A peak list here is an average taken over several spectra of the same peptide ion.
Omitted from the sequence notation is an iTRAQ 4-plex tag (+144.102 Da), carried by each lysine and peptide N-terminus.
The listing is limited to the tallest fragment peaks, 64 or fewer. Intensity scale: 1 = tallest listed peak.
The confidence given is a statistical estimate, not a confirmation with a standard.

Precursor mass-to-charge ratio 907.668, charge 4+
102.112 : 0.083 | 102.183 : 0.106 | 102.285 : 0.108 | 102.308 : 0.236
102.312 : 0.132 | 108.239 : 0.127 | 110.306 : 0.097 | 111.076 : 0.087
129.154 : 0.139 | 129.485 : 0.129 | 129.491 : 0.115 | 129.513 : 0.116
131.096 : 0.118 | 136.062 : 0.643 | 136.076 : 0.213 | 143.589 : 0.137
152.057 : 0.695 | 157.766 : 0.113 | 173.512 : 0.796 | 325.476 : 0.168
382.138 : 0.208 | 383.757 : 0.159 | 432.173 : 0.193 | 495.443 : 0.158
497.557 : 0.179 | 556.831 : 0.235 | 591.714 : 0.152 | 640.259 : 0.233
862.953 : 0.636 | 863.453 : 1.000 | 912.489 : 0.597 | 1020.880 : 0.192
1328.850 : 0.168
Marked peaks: b8++ at 556.831, b14++ at 862.953, b15++ at 912.489, y4-H3PO4 at 432.173, b14++ M+1 at 863.453
Peptide matches:
1. SPSDVKPLPSPDTDVPLS[+79.9663]SVEIENPETS[+79.9663]DQ: 15%
2. SPSDVKPLPSPDTDVPLSS[+79.9663]VEIENPETS[+79.9663]DQ: 15%
3. SPSDVKPLPSPDTDVPLS[+79.9663]SVEIENPET[+79.9663]SDQ: 5%
4. SPSDVKPLPSPDTDVPLSS[+79.9663]VEIENPET[+79.9663]SDQ: 5%
The doubt is over which residue is modified.

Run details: Species sampled: Plasmodium falciparum. Fragmentation type: HCD.